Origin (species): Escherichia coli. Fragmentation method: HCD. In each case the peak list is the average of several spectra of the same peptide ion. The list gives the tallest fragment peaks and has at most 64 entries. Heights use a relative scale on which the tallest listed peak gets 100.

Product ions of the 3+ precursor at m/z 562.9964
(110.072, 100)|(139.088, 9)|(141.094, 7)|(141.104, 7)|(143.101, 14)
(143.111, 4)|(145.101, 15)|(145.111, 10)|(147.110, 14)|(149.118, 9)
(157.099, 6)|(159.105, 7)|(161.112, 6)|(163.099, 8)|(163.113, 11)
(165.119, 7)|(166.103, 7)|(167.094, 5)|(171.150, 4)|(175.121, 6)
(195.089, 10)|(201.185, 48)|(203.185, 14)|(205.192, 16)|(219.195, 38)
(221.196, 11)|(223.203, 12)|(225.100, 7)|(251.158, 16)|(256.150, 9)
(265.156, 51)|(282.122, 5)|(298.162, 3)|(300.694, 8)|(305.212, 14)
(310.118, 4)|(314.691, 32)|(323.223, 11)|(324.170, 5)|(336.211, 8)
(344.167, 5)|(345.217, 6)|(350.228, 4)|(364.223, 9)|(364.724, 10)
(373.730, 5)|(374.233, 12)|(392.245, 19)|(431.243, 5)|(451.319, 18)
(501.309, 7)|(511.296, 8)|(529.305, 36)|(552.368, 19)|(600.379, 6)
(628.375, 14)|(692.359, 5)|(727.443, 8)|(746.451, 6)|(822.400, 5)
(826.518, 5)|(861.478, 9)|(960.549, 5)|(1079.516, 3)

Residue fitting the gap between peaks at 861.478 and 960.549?
Peak-to-peak difference 99.071; matches valine (V), residue mass 99.068.

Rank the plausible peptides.
(+304.21)-SHVVVN(+0.98)GHTK(+304.21) (high, 99%)

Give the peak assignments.
110.072 imm. H; 265.156 b2²⁺; 529.305 b2; 314.691 b3²⁺; 392.245 b1; 552.368 y2; 451.319 y1; 628.375 b3; 305.212 tag ion; 364.724 y4-H2O²⁺; 195.089 internal-GH; 861.478 y5; 256.150 b2-H2O²⁺; 364.223 b4²⁺; 336.211 y3-H2O²⁺; 727.443 b4; 511.296 b2-H2O; 501.309 a2; 345.217 y3²⁺; 746.451 y4; 600.379 a3; 167.094 internal-GH-CO; 431.243 y5²⁺; 373.730 y4²⁺; 960.549 y6; 826.518 b5; 310.118 internal-N(+0.98)GH

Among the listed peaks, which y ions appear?
y1, y2, y3, y4, y5 and y6.

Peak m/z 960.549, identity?
mz=960.549; ion=y6; description=the last 6 residues (VNGHTK), charge 1+